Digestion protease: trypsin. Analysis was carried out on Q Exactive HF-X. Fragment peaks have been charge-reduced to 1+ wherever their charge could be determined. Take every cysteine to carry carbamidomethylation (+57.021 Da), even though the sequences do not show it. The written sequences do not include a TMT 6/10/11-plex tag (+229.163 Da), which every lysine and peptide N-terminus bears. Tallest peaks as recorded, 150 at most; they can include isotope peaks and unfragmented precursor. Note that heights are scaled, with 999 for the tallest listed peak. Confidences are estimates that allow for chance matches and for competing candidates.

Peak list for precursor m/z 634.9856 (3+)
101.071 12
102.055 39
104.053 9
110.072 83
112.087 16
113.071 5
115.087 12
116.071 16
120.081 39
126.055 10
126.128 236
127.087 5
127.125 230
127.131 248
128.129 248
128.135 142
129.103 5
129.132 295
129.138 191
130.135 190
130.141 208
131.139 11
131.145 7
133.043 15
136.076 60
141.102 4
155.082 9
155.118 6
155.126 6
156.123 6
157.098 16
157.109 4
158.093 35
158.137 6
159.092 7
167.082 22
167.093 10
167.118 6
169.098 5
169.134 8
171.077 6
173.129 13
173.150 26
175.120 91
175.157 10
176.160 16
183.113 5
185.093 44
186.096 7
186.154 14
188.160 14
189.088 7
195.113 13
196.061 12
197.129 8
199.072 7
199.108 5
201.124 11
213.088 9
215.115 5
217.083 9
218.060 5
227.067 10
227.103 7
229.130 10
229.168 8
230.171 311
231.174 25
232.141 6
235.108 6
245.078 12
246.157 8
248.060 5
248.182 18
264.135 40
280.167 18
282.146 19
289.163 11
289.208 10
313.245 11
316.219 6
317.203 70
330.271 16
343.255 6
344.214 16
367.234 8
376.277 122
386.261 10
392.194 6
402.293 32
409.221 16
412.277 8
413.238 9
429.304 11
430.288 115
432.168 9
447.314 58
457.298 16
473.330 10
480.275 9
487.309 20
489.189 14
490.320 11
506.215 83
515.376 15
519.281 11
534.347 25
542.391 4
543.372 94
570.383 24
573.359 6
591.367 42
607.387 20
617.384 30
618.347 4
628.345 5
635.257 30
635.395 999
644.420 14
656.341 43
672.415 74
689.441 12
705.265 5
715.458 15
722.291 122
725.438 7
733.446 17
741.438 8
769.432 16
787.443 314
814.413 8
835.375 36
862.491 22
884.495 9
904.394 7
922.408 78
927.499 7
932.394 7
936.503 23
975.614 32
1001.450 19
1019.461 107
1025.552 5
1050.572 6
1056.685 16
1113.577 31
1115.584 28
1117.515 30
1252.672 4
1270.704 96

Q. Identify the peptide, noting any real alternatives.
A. SILEDPPSISEGCGGR, probability 0.99

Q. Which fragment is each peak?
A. 102.055 is imm. E, 112.087 is imm. R-17, 126.128 is reporter, 127.125 is reporter, 127.131 is reporter, 128.129 is reporter, 128.135 is reporter, 129.132 is reporter, 129.138 is reporter, 130.135 is reporter, 130.141 is reporter, 131.139 is reporter, 131.145 is reporter, 133.043 is imm. C(cam), 157.098 is int PS-28, 157.109 is y1-18, 158.093 is y1-17, 167.082 is int PS-18, 167.118 is int PP-28, 173.129 is int SI-28, 175.120 is y1, 183.113 is int SI-18, 185.093 is int PS, 186.096 is int PS isotope, 189.088 is int SE-28, 195.113 is int PP, 199.072 is int SE-18, 201.124 is int SI, 213.088 is int DP, 215.115 is y2-17, 217.083 is int SE, 218.060 is int GC, 227.067 is int ED-18, 230.171 is intact tag, 231.174 is intact tag isotope, 232.141 is y2, 245.078 is int ED, 264.135 is int PPS-18, 282.146 is int PPS, 289.163 is y3, 289.208 is a1, 317.203 is b1, 402.293 is a2, 412.277 is b2-18, 430.288 is b2, 432.168 is y4-17, 489.189 is y5-17, 506.215 is y5, 515.376 is a3, 543.372 is b3, 644.420 is a4, 672.415 is b4, 705.265 is y7-17, 722.291 is y7, 769.432 is b5-18, 787.443 is b5, 835.375 is y8, 884.495 is b6, 904.394 is y9-18, 922.408 is y9, 1001.450 is y10-18, 1019.461 is y10, 1050.572 is b8-18

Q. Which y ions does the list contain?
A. y1, y2, y3, y5, y7, y8, y9 and y10.

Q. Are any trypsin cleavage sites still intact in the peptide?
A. There are none.

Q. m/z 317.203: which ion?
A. m/z 317.203 is assigned as b1, that is, the first residue (S), charge 1+.